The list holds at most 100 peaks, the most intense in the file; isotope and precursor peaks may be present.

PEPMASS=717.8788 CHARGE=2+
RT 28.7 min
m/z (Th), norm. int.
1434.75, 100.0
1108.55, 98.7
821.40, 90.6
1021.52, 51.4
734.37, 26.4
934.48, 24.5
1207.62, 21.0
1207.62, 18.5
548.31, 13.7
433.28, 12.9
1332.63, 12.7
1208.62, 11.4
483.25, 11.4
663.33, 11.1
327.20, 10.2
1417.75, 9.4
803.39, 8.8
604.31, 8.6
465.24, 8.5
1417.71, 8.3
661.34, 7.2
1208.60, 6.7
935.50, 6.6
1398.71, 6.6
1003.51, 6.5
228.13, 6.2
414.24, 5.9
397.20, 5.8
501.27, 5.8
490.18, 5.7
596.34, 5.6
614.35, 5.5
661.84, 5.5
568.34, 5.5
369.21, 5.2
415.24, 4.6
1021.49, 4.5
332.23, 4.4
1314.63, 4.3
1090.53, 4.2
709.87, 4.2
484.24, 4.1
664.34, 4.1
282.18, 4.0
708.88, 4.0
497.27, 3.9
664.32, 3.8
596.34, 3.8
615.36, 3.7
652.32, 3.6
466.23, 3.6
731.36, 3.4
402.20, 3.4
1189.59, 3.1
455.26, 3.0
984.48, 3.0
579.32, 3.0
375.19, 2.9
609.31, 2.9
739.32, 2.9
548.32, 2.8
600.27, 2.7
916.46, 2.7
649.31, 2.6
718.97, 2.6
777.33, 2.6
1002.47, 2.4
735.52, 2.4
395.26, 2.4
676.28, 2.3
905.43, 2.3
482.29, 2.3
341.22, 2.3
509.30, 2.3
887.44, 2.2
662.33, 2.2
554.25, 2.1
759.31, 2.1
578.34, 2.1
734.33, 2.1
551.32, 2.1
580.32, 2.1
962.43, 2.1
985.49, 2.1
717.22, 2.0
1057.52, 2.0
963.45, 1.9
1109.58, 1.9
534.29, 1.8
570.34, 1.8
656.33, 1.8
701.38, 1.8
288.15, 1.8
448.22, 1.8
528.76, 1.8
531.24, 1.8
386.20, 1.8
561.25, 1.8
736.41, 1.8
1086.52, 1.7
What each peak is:
332.23 y3 +KGK
433.28 y4 +T
548.31 y5 +D
663.33 y6 +D
734.37 y7 +A
821.40 y8 +S
934.48 y9 +I
1021.52 y10 +S
1108.55 y11 +S
1207.62 y12 +V
604.31 y12++
661.34 y13++ +N
228.13 b2 +LN
327.20 b3 +V
414.24 b4 +S
501.27 b5 +S
614.35 b6 +I
701.38 b7 +S
887.44 b9 +AD
1002.47 b10 +D
803.39 y8-H2O
402.20 y8-H2O++
916.46 y9-H2O
1003.51 y10-H2O
1090.53 y11-H2O
652.32 y13-H2O++
397.20 b4-NH3
483.25 b5-H2O
484.24 b5-NH3
596.34 b6-H2O
708.88 precursor-H2O++
1434.75 precursor
375.19 internal SSIS
615.36 b6 13C
664.34 y6 13C
1208.62 y12 13C
Call: LNVSSISADDTKGK 0.99
Modified residues: none | Molecular formula: C59H103N17O24 | Calculated mass: 1433.7362 Da | Error: +4.8 ppm | Cleavages seen: 11 of 13 | Neutral mass: 1433.743 Da | Cleavage: one end was not made by the enzyme

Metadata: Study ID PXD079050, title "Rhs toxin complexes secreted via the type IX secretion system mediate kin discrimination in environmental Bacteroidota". The sample was prepared from Chryseobacterium nematophagum. Conditions of this sample: material: culture supernatant (secreted proteins); time: overnight culture; extract: TCA precipitation. The digestion used trypsin. Measured on timsTOF HT.